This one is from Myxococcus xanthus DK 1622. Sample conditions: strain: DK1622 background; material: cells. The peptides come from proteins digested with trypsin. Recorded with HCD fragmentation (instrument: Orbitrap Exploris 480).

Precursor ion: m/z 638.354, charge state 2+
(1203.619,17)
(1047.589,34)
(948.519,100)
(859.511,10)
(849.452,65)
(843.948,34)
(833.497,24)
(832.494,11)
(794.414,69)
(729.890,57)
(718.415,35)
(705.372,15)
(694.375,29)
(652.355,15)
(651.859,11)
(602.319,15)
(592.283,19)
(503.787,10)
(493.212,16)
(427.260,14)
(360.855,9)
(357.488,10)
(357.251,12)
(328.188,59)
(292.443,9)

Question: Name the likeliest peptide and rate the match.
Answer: DLVVMDVFLPK 0.99

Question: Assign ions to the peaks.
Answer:
b(3): 328.188
y(3): 357.251
b(4): 427.260
int MDVF: 493.212
y(6): 718.415
y(7): 849.452
y(8): 948.519
y(9): 1047.589